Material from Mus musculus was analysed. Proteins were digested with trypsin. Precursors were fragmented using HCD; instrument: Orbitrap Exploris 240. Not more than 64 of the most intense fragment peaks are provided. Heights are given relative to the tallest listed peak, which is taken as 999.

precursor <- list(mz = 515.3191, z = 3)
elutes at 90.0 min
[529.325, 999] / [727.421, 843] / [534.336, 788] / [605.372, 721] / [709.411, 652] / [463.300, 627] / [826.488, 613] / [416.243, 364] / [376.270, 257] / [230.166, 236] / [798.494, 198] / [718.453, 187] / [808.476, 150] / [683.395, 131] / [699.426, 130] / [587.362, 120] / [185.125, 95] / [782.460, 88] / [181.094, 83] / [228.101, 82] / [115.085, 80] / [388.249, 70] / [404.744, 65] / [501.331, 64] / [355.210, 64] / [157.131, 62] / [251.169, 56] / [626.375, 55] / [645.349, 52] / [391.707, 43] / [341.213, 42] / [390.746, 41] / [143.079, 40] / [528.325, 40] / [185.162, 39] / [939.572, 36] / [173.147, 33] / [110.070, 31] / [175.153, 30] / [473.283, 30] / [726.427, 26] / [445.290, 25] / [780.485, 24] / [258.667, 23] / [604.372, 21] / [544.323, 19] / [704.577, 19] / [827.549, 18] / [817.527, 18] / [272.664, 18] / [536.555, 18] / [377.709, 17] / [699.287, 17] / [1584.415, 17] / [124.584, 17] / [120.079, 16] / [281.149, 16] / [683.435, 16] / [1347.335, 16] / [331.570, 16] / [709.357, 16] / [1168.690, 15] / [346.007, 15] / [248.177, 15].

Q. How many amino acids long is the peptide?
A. 10 residues long.

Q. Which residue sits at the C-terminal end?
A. K, lysine.

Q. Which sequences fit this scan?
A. [+229.1629]-WLPTVIAASK[+229.1629]
Confidence in the match: almost certain
Could also be: none in contention

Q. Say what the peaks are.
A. 376.270 is y1, 463.300 is y2, 534.336 is y3, 605.372 is y4, 718.453 is y5, 817.527 is y6, 416.243 is b1, 529.325 is b2, 626.375 is b3, 727.421 is b4, 826.488 is b5, 939.572 is b6, 445.290 is y2-18, 258.667 is y3-18^2, 587.362 is y4-18, 709.411 is b4-18, 808.476 is b5-18, 388.249 is a1, 501.331 is a2, 699.426 is a4, 798.494 is a5, 115.085 is int AA-28, 143.079 is int AA, 157.131 is int IA-28, 185.125 is int IA, 230.166 is tag ion

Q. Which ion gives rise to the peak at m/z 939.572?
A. The peak at m/z 939.572 comes from b6, that is, the first 6 residues (WLPTVI), charge 1+.

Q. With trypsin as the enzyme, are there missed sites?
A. Zero.

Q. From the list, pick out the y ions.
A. y1, y2, y3, y4, y5 and y6.